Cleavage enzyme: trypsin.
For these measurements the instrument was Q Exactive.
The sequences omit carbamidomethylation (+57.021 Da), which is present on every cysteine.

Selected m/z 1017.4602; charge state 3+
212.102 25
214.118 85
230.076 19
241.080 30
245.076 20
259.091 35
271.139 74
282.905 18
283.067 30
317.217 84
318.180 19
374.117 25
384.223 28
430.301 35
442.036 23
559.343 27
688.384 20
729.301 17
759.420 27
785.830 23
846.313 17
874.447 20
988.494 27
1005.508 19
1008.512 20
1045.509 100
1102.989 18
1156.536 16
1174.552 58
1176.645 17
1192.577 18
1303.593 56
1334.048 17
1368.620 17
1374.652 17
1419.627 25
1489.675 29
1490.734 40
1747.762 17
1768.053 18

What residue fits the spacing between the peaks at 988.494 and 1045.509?
The two peaks differ by 57.015; this matches glycine (G), residue mass 57.021.

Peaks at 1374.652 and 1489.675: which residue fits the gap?
The distance between the peaks is 115.023, which fits the residue mass of aspartate (D), 115.027.

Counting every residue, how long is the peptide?
27 residues in total.

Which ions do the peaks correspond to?
y3 +LGK (317.22), y4 +L (430.30), y5 +E (559.34), y6 +E (688.38), y7 +A (759.42), y8 +D (874.45), y9 +N (988.49), y10 +G (1045.51), y11 +E (1174.55), y12 +E (1303.59), b2 +NV (214.12), b3 +G (271.14), b4 +I (384.22), b12 (1374.65), b13 +D (1489.68), b15 +EE (1747.76), y11-H2O (1156.54), internal-ND (230.08), internal-EE-H2O (241.08), internal-DE (245.08), internal-EE (259.09), internal-GIF (318.18), internal-DEE (374.12)

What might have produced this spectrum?
1. NVGIFLKNDDEEDEEEEGNDAEELLGK - confident, 99%

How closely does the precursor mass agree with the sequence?
The m/z calculates to 1017.4581, so the error is +2.1 ppm.

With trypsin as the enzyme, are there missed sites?
Cleavage was missed after K7, for a total of 1.